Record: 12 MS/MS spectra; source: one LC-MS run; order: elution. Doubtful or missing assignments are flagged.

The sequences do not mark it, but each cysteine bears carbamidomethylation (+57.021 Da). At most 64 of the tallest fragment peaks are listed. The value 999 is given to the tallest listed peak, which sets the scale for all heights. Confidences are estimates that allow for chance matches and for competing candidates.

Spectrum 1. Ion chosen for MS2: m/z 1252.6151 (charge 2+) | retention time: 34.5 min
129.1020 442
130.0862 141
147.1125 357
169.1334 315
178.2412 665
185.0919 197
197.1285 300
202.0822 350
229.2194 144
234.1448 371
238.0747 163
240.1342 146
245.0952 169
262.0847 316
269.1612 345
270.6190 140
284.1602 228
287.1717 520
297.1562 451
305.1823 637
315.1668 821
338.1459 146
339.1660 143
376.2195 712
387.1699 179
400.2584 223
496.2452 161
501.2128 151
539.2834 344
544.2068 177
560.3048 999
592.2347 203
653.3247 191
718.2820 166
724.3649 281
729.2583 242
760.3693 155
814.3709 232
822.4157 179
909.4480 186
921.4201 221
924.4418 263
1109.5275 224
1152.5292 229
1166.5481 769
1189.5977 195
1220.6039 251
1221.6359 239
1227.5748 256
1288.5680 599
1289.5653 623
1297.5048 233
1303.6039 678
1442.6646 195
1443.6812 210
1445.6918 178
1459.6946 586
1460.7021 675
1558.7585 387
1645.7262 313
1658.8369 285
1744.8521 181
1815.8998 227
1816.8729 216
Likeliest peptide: SGSIINMASVVGVHGN(deam)AGQANYAASK
Est. probability: 70%
Runners-up: SGSIINMASVVGVHGNAGQ(deam)ANYAASK 5%
Annotation (top candidate):
376.22: y4
305.18: y3
287.17: y3-H2O
129.10: y1-H2O
234.14: y2
147.11: y1
539.28: y5
724.36: y7
1152.53: y12
653.32: y6
909.45: y9
822.42: y17++
1445.69: y15
130.09: y1-NH3

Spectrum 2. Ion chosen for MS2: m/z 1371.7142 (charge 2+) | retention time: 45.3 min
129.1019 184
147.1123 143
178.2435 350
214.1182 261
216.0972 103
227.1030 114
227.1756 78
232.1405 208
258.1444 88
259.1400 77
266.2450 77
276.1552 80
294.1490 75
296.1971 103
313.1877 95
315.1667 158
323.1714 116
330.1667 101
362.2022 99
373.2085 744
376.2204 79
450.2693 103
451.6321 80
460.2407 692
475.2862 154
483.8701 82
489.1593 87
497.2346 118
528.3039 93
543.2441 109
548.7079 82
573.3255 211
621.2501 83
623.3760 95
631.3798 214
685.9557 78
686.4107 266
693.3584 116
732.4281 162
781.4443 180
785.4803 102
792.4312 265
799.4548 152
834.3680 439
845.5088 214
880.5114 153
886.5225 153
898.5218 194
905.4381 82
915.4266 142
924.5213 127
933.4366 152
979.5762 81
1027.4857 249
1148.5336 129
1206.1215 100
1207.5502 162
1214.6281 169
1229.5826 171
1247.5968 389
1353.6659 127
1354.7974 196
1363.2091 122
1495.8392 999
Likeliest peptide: VNTPGSVSDM(diox)KVPENGVLTVLISPEK
Est. probability: 35%
Annotation:
1495.84: y14
373.21: y3
460.24: y4
1247.60: b12
686.41: y6
214.12: b2
573.33: y5
129.10: y1-H2O
1229.58: b12-H2O
1214.63: y23++
315.17: b3
886.52: y8
147.11: y1
1148.53: b11
1363.21: p-NH3++
497.23: internal PENGV
227.10: internal PE
543.24: internal PGSVSD
216.10: internal NT
785.48: y7
1206.12: y23-NH3++
258.14: y2-H2O
276.16: y2
227.18: internal LI

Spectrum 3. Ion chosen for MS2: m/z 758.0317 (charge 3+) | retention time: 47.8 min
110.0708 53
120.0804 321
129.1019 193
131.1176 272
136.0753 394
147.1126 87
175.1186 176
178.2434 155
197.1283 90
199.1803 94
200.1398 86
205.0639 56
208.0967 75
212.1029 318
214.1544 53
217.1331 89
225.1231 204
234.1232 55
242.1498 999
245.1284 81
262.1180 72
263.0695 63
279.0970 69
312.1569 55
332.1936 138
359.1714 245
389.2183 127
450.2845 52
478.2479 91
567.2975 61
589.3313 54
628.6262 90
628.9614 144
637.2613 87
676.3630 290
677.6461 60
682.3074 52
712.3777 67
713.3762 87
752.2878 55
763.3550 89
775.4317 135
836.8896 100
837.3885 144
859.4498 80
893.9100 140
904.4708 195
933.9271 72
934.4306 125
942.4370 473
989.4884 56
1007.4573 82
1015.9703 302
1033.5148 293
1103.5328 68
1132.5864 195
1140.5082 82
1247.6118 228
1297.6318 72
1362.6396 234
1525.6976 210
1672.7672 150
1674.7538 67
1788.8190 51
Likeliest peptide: IQFPNFYDDVEEVSKE(me)E(me)R
Est. probability: 85%
Calculated monoisotopic mass: 2271.0695 Da
Annotation:
242.15: b2
942.44: y15++
136.08: imm. Y
120.08: imm. F
212.10: internal PN
1015.97: y16++
1033.51: y8
676.36: y5
359.17: internal FPN
1362.64: y11
1247.61: y10
1525.70: y12
225.12: b2-NH3
1132.59: y9
904.47: y7
175.12: y1
1672.77: y13
837.39: y13++ 13C
628.96: y15+++ 13C
893.91: y14++
775.43: y6
389.22: b3
934.43: y15-NH3++ 13C
836.89: y13++
628.63: y15+++
763.36: y12++
217.13: internal FP-CO
637.26: internal PNFYD
1007.46: b8-H2O
1140.51: b9
245.13: internal FP
262.12: internal NF
933.93: y15-NH3++
279.10: internal YD
677.65: y16+++
234.12: internal NF-CO
752.29: internal PNFYDD
589.33: y4
214.15: a2

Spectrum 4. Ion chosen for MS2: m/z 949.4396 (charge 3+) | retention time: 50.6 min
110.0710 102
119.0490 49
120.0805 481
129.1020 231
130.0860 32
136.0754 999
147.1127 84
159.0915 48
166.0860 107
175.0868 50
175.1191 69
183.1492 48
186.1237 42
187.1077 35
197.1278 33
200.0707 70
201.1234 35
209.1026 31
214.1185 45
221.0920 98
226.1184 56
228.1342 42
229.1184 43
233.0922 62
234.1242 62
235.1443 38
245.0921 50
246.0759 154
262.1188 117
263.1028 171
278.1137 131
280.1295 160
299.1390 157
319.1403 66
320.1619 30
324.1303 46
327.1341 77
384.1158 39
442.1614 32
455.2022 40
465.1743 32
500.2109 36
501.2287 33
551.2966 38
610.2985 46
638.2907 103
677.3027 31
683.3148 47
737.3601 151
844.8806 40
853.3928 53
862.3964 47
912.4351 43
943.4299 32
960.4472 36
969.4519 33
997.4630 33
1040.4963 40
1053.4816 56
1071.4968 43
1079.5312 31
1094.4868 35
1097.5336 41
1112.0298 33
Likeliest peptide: ADKDAHVW(kyn)GVNLDGNNINFGVYYNF
Est. probability: 30%
Annotation:
136.08: imm. Y
120.08: imm. F
263.10: y2-NH3
280.13: y2
299.14: internal YY-CO
737.36: b7
278.11: internal YN
262.12: y2-H2O
166.09: y1
638.29: b6
110.07: imm. H
327.13: internal YY
319.14: internal NFG
159.09: imm. W
324.13: internal DAH
214.12: internal VN
1071.50: b20++
912.44: b17++
229.12: internal LD
186.12: internal VN-CO
228.13: internal NL
960.45: b18-H2O++
201.12: internal LD-CO
969.45: b18++
501.23: b5
1112.03: b21-H2O++
943.43: p-H2O+++
209.10: internal AH
320.16: internal GVY

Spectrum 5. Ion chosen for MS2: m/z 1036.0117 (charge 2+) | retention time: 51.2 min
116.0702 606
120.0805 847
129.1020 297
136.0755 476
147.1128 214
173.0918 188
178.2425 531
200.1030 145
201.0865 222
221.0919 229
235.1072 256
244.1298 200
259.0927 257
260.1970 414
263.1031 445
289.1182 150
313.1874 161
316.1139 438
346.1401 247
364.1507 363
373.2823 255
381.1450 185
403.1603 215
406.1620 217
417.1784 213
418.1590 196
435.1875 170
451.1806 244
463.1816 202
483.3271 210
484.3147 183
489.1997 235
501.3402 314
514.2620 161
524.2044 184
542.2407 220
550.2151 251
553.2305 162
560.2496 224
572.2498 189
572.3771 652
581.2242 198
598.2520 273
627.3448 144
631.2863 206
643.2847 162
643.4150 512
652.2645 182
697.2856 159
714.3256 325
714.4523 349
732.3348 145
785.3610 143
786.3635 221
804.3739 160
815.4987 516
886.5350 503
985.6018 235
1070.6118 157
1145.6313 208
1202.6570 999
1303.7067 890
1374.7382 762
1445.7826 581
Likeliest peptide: FDE(me)GYAATGCVATAAAQILK
Est. probability: 90%
Calculated monoisotopic mass: 2070.0092 Da
Annotation:
1202.66: y12
1303.71: y13
120.08: imm. F
1374.74: y14
572.38: y5
1445.78: y15
815.50: y8
643.42: y6
886.54: y9
136.08: imm. Y
263.10: b2
316.11: internal DE(me)G
260.20: y2
364.15: internal E(me)GY
714.45: y7
501.34: y4
129.10: y1-H2O
259.09: internal DE(me)
235.11: a2
373.28: y3
346.14: internal E(me)GY-H2O
985.60: y10
221.09: internal GY
201.09: internal E(me)G
406.16: b3
147.11: y1
483.33: y4-H2O
1145.63: y11
463.18: b4
244.13: internal AAT
173.09: internal AT
484.31: y4-NH3
435.19: a4
313.19: internal AQI
697.29: b6
200.10: internal AQ

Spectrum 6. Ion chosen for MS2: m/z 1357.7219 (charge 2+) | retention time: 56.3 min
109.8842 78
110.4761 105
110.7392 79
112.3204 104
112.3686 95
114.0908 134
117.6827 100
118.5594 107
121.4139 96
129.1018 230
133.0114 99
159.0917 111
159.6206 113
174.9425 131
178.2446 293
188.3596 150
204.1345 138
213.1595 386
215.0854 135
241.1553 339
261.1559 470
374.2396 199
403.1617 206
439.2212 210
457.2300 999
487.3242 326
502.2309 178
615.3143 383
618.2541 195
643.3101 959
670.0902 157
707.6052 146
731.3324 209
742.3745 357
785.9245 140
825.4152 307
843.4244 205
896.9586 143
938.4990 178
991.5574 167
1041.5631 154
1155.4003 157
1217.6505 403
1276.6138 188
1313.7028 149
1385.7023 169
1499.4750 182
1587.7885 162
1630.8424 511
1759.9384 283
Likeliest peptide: (ac)-VVTDWVTIKPNTTPENYNILIGGK
Est. probability: 90%
Calculated monoisotopic mass: 2713.4327 Da
Annotation:
457.23: b4
643.31: b5
1630.84: y15
261.16: y3
1217.65: y11
213.16: a2
615.31: a5
742.37: b6
241.16: b2
487.32: y5
825.42: b7-H2O
129.10: y1-H2O
439.22: b4-H2O
731.33: internal PENYNI
403.16: internal TDW
843.42: b7
374.24: y4
618.25: internal PENYN
502.23: internal VTDW
938.50: b8-H2O
991.56: y9
204.13: y2
114.09: a1
159.09: imm. W

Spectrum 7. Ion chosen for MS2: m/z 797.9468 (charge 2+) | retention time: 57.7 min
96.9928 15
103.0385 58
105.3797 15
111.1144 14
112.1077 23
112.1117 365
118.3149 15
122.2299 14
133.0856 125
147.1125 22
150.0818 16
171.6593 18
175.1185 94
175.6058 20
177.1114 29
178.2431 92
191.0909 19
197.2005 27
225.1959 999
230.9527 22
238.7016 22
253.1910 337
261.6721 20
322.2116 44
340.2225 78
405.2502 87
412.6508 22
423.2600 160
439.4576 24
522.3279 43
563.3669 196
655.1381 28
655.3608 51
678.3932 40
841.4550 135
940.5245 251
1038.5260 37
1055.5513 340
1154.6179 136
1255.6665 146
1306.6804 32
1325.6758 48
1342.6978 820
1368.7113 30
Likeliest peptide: (+26)-LISTVDVYDFLKR
Est. probability: 85%
Calculated monoisotopic mass: 1593.8766 Da
Annotation:
225.20: a2
1342.70: y11
112.11: a1
1055.55: y8
253.19: b2
940.52: y7
563.37: y4
423.26: b4-H2O
1255.67: y10
1154.62: y9
841.46: y6
175.12: y1
340.22: b3
655.36: b6
1325.68: y11-NH3
322.21: b3-H2O
522.33: b5-H2O
678.39: y5
1038.53: y8-NH3

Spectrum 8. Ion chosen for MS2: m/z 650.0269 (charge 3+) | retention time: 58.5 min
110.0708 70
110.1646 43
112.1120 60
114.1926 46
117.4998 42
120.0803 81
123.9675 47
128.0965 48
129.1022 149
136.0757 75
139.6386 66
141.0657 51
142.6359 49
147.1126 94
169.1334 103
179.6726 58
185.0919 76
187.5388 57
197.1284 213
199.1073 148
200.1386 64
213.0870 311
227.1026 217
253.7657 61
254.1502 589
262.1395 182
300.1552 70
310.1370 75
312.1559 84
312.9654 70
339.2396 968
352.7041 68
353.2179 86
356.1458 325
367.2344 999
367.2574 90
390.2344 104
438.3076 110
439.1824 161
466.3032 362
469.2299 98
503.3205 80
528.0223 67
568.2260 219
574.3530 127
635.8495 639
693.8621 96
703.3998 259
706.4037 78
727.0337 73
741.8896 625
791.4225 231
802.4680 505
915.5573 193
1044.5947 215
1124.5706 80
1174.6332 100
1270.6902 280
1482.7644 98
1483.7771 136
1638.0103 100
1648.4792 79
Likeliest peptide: (+26)-LGGIVPDPEEIVEALKDK
Est. probability: 90%
Calculated monoisotopic mass: 1947.0565 Da
Annotation:
367.23: b4
339.24: a4
635.85: y11++
741.89: y13++
254.15: b3
802.47: y7
466.30: b5
356.15: internal PEE
213.09: internal PD
1270.69: y11
703.40: y6
791.42: y14++
568.23: internal PDPEE
227.10: internal PE
1044.59: y9
197.13: b2
915.56: y8
262.14: y2
439.18: internal PDPE
129.10: y1-H2O
199.11: internal PE-CO
1483.78: y13 13C
574.35: y5
438.31: a5
390.23: y3
169.13: a2
1482.76: y13
469.23: internal PEEI
147.11: y1
312.16: internal VPD
503.32: y4
185.09: internal PD-CO
300.16: internal VEA
112.11: a1

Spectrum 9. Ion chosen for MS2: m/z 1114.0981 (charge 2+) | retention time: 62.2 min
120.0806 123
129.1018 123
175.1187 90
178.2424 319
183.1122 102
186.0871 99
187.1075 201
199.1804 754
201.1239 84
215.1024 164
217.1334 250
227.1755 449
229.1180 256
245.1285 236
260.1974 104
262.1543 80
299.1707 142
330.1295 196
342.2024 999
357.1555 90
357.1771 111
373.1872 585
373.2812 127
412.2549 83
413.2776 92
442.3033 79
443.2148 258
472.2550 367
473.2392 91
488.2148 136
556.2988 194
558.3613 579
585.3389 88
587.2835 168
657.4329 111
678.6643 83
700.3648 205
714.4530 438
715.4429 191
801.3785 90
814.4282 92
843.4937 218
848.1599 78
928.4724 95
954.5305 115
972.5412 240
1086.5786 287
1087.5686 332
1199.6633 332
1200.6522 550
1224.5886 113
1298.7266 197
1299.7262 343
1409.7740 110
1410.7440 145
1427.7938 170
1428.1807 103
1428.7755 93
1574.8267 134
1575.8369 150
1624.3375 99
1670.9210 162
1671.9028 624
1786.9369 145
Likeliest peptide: ILDVDPFQVLDQ(deam)EGVGQLIK
Est. probability: 99%
Calculated monoisotopic mass: 2226.1784 Da
Annotation:
342.20: b3
199.18: a2
1671.90: y15
373.19: internal PFQ
558.36: y5
1200.65: y11
227.18: b2
714.45: y7
472.26: internal PFQV
1299.73: y12
1087.57: y10
443.21: internal LDVD
229.12: internal LD
217.13: internal PF-CO
972.54: y9
245.13: internal PF
843.49: y8
700.36: internal PFQVLD
187.11: internal DV-CO
330.13: internal DVD
556.30: b5
1427.79: y13
215.10: internal DV
1575.84: y14 13C
1410.74: y13-NH3
1786.94: y16
299.17: internal GQL
488.21: internal DPFQ
1574.83: y14
373.28: y3
129.10: y1-H2O
120.08: imm. F
954.53: y9-H2O
657.43: y6
1409.77: y13-H2O
260.20: y2
186.09: internal GQ
928.47: b8
585.34: internal PFQVL
201.12: internal LD-CO
412.25: internal GQLI

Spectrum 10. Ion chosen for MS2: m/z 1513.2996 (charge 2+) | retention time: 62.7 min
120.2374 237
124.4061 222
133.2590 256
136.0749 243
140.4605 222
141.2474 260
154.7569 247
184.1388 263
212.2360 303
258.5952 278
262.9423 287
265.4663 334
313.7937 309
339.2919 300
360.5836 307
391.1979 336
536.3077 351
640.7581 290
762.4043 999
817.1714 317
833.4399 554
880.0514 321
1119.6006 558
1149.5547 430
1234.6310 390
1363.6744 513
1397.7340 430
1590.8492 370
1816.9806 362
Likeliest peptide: LYNM(ox)TAGIIESLLLIEDASKAPELFEK selected as M+1
Est. probability: 45%
Runners-up: LYNM(ox)TAGIIESLLLLEDASKAPELFEK selected as M+1 45%
Annotation (top candidate):
762.40: y6
1119.60: y10
833.44: y7
1363.67: y12
1234.63: y11
536.31: y4
391.20: b3
136.07: imm. Y

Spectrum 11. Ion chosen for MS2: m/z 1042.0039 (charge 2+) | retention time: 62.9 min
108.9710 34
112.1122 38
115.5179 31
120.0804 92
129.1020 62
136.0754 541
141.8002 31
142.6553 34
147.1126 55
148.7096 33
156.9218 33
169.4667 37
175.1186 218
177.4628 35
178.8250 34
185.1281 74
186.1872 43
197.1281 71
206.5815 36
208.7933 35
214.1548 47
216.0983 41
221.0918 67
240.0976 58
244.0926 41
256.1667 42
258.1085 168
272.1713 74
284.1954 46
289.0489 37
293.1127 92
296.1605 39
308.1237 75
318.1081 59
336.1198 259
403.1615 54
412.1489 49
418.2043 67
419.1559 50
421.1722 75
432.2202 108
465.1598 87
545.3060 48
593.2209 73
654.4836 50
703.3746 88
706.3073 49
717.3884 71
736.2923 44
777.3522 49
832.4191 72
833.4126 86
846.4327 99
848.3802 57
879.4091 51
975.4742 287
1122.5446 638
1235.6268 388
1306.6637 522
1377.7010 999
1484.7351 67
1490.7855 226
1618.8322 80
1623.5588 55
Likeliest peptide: DGYEQIAALFEETAINE(me)R
Est. probability: 80%
Annotation:
1377.70: y12
1122.54: y9
136.08: imm. Y
1306.66: y11
1235.63: y10
975.47: y8
336.12: b3
1490.79: y13
175.12: y1
258.11: internal EQ
432.22: y3
846.43: y7
293.11: internal YE
120.08: imm. F
465.16: b4
1618.83: y14
421.17: internal YEQ
308.12: a3
185.13: internal IA
593.22: b5
717.39: y6
221.09: internal GY
318.11: b3-H2O
240.10: internal EQ-H2O
848.38: b8
403.16: internal YEQ-H2O
706.31: b6
545.31: y4
256.17: internal IAA

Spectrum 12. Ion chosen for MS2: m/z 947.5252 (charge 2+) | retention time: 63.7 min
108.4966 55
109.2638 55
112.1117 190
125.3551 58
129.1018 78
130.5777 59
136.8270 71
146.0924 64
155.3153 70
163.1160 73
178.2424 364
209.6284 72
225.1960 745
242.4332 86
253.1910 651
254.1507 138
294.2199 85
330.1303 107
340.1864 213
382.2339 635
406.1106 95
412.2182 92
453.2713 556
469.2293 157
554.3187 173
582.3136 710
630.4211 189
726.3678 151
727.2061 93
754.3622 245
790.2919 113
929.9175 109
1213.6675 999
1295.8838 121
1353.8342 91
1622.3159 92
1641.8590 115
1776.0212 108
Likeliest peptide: (+26)-LLEAEVPEIEDGLISIK
Est. probability: 40%
Annotation:
1213.67: y11
225.20: a2
582.31: b5
253.19: b2
382.23: b3
453.27: b4
340.19: internal PEI
112.11: a1
630.42: y6
554.32: a5
469.23: internal PEIE
1641.86: y15
330.13: internal EAE
129.10: y1-H2O

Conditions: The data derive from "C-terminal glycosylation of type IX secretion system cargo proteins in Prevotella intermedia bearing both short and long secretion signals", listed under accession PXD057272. Sample origin: Prevotella intermedia ATCC 25611 = DSM 20706. Anaerobic culture 24 h; membrane, vesicle and culture fluid fractions; partial TFMS deglycosylation; SDS-PAGE into 12 gel segments, in-gel trypsin digestion; nanoLC-MS/MS on Orbitrap Fusion Lumos with FAIMS (-25/-45 V), HCD and targeted CID. Conditions of this sample: strain: ATCC 25611; medium: brain-heart infusion and tryptic soy broth with hemin, vitamin K and cysteine; time: 24 h growth. The proteins were cleaved with trypsin. Instrument for these spectra: Orbitrap Fusion Lumos.